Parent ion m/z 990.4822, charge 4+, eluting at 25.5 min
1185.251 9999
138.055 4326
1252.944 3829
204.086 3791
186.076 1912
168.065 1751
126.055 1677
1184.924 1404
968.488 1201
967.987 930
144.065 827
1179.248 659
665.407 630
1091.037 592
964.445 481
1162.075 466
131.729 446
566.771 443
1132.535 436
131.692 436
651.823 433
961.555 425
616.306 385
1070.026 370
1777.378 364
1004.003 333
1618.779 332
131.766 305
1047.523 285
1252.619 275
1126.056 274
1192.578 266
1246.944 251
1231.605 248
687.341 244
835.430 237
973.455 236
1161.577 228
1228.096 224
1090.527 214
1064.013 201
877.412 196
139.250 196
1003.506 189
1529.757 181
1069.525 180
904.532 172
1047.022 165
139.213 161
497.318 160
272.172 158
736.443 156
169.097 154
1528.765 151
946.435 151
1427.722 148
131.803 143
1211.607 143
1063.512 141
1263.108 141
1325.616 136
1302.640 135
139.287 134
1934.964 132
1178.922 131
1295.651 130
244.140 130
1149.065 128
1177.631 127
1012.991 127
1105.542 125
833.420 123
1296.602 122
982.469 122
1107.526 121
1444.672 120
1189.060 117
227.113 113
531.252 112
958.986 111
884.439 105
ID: SRPQASSYSPAVAASSAPATHTSYSEGPAAPAPKPR plus O-linked sugar of composition HexNAc2 (+406.159 Da), site not determined
Certainty: 0.90
Observed mass: 3957.900 Da
Fragment annotation:
138.055 HexNAc fragment oxonium
144.065 HexNAc fragment oxonium
168.065 HexNAc-2H2O oxonium
169.097 internal PA
186.076 HexNAc-H2O oxonium
204.086 HexNAc oxonium
227.113 b2-NH3+
244.140 b2+
272.172 y2+
497.318 y4+
531.252 b10++
566.771 b11++
616.306 b12++
651.823 b13++
665.407 y6+
687.341 b14++
736.443 y7+
833.420 y16++
877.412 b8+
904.532 y9+
946.435 b9-H2O+
958.986 y19-H2O++
961.555 y10+
964.445 b9+
967.987 y19++
968.488 y19++ isotope
1003.506 y20++
1004.003 y20++ isotope
1012.991 b21++
1047.022 y21++
1047.523 y21++ isotope
1063.512 b22++
1064.013 b22++ isotope
1126.056 y23++
1132.535 b11+
1161.577 y24++
1162.075 y24++ isotope
1177.631 y12+
1184.924 Y0+++
1231.605 b12+
1252.619 Y1+++
1296.602 b26++
1302.640 b13+
1427.722 y14+
1444.672 b30++
1528.765 y15+
1529.757 y15+ isotope
1618.779 b17+
1934.964 y19+

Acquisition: Sample origin: Homo sapiens. The sample: material: right atrium biopsy; clinical group: mitral valve regurgitation; fraction: 11. Protease: trypsin. Instrument = Q Exactive; fragmentation = HCD.